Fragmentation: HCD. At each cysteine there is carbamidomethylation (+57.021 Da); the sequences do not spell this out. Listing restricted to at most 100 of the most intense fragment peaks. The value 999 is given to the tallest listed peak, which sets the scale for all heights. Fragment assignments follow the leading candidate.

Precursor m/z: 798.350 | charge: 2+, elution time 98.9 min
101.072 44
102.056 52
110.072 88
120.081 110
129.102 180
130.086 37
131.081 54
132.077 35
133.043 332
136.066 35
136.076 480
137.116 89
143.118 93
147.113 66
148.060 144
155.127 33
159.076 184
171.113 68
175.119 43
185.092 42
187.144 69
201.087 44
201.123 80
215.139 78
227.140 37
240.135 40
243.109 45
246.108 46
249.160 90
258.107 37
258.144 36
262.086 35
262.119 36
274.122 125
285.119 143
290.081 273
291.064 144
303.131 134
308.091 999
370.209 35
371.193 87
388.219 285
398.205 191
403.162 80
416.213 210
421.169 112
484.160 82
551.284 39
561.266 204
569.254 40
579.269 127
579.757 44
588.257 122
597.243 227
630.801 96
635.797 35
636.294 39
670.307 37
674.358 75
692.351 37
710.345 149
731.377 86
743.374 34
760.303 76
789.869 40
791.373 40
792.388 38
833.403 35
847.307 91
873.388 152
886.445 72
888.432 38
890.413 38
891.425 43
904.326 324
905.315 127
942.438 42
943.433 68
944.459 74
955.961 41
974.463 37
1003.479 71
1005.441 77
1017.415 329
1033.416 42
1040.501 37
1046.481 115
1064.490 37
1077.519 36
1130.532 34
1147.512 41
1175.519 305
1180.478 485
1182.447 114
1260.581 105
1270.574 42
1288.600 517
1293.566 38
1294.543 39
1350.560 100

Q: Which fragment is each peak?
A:
148.060,y1
308.091,y2
421.169,y3
847.307,y6
904.326,y7
1017.415,y8
1180.478,y9
1293.566,y10
1350.560,y11
159.076,b2
246.108,b3
303.131,b4
416.213,b5
579.269,b6
692.351,b7
886.445,b9
1046.481,b10
1175.519,b11
588.257,b11++
1288.600,b12
290.081,y2-H2O
403.162,y3-H2O
285.119,b4-H2O
398.205,b5-H2O
561.266,b6-H2O
674.358,b7-H2O
731.377,b8-H2O
1270.574,b12-H2O
635.797,b12-H2O++
131.081,a2
388.219,a5
551.284,a6
143.118,int GL-CO
171.113,int GL
240.135,int SGL-H2O
258.144,int SGL
274.122,int LC
484.160,int GHCE
102.056,Imm-E
110.072,Imm-H
133.043,Imm-C(cam)
136.076,Imm-Y
636.294,b12-H2O++ M+1

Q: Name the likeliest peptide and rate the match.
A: TGSGLYLGHCELCE - secure, 99%

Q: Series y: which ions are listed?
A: y1, y2, y3, y6, y7, y8, y9, y10 and y11.

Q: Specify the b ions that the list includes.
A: b2, b3, b4, b5, b6, b7, b9, b10, b11 and b12.

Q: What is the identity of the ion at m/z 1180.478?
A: Assignment for m/z 1180.478: y9, i.e. the last 9 residues (YLGHCELCE), charge 1+.

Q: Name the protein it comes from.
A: Basement membrane-specific heparan sulfate proteoglycan core protein (HSPG2, P98160), residues 1551 to 1564.